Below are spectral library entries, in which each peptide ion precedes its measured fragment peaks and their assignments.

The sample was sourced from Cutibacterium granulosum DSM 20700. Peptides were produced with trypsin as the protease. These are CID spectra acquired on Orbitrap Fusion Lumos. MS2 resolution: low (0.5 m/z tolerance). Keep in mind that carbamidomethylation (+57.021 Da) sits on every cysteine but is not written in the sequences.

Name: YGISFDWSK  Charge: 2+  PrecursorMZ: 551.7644
```
- [187.13:16]
- [188.17:1]
- [193.05:3] = a2
- [215.13:15]
- [216.15:2]
- [221.13:24] = b2
- [234.12:3] = y2
- [263.06:1]
- [283.22:2]
- [289.19:8]
- [290.19:1]
- [306.14:2] = a3
- [311.14:1]
- [328.28:6]
- [334.21:16] = b3
- [335.09:2]
- [358.16:1]
- [376.19:1]
- [393.24:2] = a4
- [403.12:7]
- [403.97:1]
- [420.25:8] = y3
- [421.24:11] = b4
- [437.25:3]
- [438.24:1]
- [441.62:5]
- [442.29:1]
- [476.33:2]
- [480.49:3]
- [486.35:2]
- [535.19:13] = y4
- [536.17:3] = y4 M+1
- [540.30:2] = a5
- [542.87:9] = precursor-H2O²⁺
- [543.64:2]
- [568.36:1] = b5
- [569.31:1]
- [607.25:5]
- [658.12:3]
- [663.64:14]
- [664.37:2] = y5-H2O
- [682.38:25] = y5
- [683.40:14] = b6
- [684.26:2] = b6 M+1
- [714.55:1]
- [720.22:52]
- [720.97:6]
- [738.41:2]
- [769.41:100] = y6
- [770.43:33] = y6 M+1
- [771.53:2]
- [869.39:2] = b7
- [882.50:22] = y7
- [883.47:8] = y7 M+1
- [939.53:10] = y8
- [940.49:4] = y8 M+1
```
Match confidence: very strong

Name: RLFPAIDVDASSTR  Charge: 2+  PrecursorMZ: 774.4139
```
- [246.11:3]
- [388.26:3]
- [389.22:4] = a3
- [417.28:4] = b3
- [486.23:4]
- [487.39:4]
- [503.35:6] = y5-H2O
- [504.28:3]
- [521.27:100] = y5
- [522.24:13] = y5 M+1
- [557.32:3]
- [585.38:3] = b5
- [632.22:3]
- [636.38:3] = y6
- [667.95:3]
- [670.44:3] = a6
- [671.30:2]
- [698.47:7] = b6
- [699.46:3] = b6 M+1
- [715.61:3]
- [735.41:51] = y7
- [736.37:11] = y7 M+1
- [746.41:3]
- [752.50:3]
- [756.45:3]
- [757.42:4]
- [759.43:3]
- [760.41:5]
- [761.36:6]
- [762.59:3]
- [764.80:5]
- [765.77:29] = precursor-H2O²⁺
- [766.47:9]
- [787.49:2]
- [796.54:5] = b7-NH3
- [813.52:53] = b7
- [814.56:15] = b7 M+1
- [850.48:7] = y8
- [859.64:2]
- [902.53:2]
- [912.64:4] = b8
- [916.57:3]
- [917.59:4]
- [973.55:4]
- [974.63:8]
- [975.61:3]
- [1010.65:7] = b9-NH3
- [1011.61:4] = b9-NH3 M+1
- [1027.62:75] = b9
- [1028.59:36] = b9 M+1
- [1060.66:5]
- [1061.65:10]
- [1062.59:2]
- [1098.67:4] = b10
- [1131.70:11] = y11
- [1132.56:4] = y11 M+1
- [1159.62:3]
- [1185.70:2] = b11
- [1192.57:3]
- [1278.77:5] = y12
- [1279.74:2] = y12 M+1
- [1373.73:4]
- [1391.80:4] = y13
- [1392.89:3] = y13 M+1
```
Match confidence: very strong